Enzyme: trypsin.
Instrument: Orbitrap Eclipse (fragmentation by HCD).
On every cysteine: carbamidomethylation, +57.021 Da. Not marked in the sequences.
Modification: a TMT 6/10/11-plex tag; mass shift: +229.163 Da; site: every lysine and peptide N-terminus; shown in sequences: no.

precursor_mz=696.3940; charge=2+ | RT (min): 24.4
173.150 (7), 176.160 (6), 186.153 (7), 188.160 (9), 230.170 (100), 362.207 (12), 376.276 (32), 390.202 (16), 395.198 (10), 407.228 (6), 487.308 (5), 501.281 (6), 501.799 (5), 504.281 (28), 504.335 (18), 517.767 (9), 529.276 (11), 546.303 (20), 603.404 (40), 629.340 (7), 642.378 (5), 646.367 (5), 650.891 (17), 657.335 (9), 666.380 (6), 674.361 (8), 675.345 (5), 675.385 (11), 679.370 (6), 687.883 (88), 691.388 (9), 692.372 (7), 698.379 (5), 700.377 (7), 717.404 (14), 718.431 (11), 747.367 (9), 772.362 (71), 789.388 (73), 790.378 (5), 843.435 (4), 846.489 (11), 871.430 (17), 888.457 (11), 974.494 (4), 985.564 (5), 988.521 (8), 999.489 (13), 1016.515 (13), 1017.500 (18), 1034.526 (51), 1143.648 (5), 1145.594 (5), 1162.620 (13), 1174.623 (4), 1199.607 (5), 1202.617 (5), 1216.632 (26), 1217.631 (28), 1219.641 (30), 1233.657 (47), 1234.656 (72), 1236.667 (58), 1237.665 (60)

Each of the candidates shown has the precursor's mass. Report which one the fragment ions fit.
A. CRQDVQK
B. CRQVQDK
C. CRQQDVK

The peptide is CRQDVQK (A). Matched b and y ions by option: 13 for A, 8 for B and 8 for C.

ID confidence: 99%
Peak labels: y1 at 376.276, y2 at 504.335, y3 at 603.404, y4 at 718.431, y5 at 846.489, y6++ at 501.799, b1 at 390.202, b2 at 546.303, b3 at 674.361, b4 at 789.388, b4++ at 395.198, b5 at 888.457, b6 at 1016.515, y2-NH3 at 487.308, y6-NH3 at 985.564, b2-NH3 at 529.276, b3-NH3 at 657.335, b4-NH3 at 772.362, b5-NH3 at 871.430, b6-NH3 at 999.489, a1 at 362.207, a3 at 646.367, a6 at 988.521, precursor-NH3++ at 687.883, cleaved tag at 230.170